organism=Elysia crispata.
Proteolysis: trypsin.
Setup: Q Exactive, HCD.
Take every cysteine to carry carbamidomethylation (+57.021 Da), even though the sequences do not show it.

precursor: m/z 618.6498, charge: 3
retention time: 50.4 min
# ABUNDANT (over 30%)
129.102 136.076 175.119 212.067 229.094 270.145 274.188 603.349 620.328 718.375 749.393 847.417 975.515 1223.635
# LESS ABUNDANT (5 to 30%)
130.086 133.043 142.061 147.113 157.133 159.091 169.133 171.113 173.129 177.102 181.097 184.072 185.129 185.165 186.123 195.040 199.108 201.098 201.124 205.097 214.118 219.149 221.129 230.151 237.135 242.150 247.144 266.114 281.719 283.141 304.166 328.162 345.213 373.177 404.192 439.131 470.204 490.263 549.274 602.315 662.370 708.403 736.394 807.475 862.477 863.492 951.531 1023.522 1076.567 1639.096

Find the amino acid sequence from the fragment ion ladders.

The 3+ precursor ion, m/z 618.6498, has neutral mass 1852.928 Da.

y ladder from the C-terminus, baseline water + proton = 19.018:
y1 175.119: +156.101 = R
y2 274.188: +99.069 = V
y4 490.263: +216.075 = a gap that fits D + T, or E + S (order open)
y5 603.349: +113.086 = L/I
y6 718.375: +115.026 = D
y7 847.417: +129.042 = E
y8 975.515: +128.098 = K
y9 1076.567: +101.052 = T
y10 1223.635: +147.068 = F
Beyond the last y ion, up to the whole peptide (MH+): 630.30 = a stretch that the mass alone does not identify

The b series goes from the N-terminus, and its starting value is a proton (1.007):
b2 229.094: +228.087 = a gap that fits M + P, or N + N (order open)
b3 328.162: +99.068 = V

b 328.162 plus y 1223.635 differs from the neutral mass plus two protons by 303.15 = a gap that fits M(+15.99) + R (order open)

Sequence with mass gaps: {228.087}V{303.15}FTKEDL{216.075}VR. L is written for L/I.

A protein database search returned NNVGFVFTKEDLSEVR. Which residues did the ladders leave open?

228.087: NN, 228.086 by calculation
303.15: GFV, 303.158 by calculation
216.075: SE, 216.075 by calculation
Peptide mass: 1852.932 Da (calculated).

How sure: very high, 99%
Fragment ions:
- y(1) +R, 175.119
- y(2) +V, 274.188
- y(4) +SE, 490.263
- y(5) +L, 603.349
- y(6) +D, 718.375
- y(7) +E, 847.417
- y(8) +K, 975.515
- y(9) +T, 1076.567
- y(10) +F, 1223.635
- b(2) +NN, 229.094
- b(3) +V, 328.162
- b(2)-NH3, 212.067
- a(2), 201.098
- int. VGF, 304.166